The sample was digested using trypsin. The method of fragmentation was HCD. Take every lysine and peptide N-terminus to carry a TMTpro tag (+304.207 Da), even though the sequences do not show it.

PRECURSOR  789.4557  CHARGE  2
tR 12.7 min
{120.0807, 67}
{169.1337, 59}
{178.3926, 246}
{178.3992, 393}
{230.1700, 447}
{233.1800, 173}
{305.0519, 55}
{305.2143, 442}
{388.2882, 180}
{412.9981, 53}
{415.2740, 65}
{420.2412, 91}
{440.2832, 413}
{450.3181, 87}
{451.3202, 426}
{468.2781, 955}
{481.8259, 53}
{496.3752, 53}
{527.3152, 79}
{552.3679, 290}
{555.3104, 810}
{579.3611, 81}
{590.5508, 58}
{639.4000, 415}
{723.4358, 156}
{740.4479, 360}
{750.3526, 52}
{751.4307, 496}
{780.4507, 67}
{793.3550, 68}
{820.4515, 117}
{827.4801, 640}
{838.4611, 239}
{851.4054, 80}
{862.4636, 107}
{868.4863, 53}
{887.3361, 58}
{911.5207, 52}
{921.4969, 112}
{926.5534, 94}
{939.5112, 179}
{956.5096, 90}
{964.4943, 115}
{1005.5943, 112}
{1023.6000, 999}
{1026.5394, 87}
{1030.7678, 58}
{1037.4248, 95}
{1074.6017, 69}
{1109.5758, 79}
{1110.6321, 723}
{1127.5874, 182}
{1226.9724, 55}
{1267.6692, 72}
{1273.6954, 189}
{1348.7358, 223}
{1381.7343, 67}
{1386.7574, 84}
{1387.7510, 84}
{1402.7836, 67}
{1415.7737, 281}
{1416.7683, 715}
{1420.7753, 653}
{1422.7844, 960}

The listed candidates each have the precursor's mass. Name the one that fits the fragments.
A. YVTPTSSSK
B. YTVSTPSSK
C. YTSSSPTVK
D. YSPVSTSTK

Result: D, YSPVSTSTK. Matched b and y ions stand at 4 for A, 4 for B, 4 for C and 15 for D.

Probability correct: 0.99
Matched peaks: 451.3202 = y1, 552.3679 = y2, 639.4000 = y3, 740.4479 = y4, 827.4801 = y5, 926.5534 = y6, 1023.6000 = y7, 1110.6321 = y8, 468.2781 = b1, 555.3104 = b2, 751.4307 = b4, 838.4611 = b5, 939.5112 = b6, 1026.5394 = b7, 1127.5874 = b8, 1005.5943 = y7-H2O, 820.4515 = b5-H2O, 921.4969 = b6-H2O, 1109.5758 = b8-H2O, 440.2832 = a1, 527.3152 = a2, 723.4358 = a4, 911.5207 = a6, 780.4507 = prec-H2O++, 305.2143 = intact tag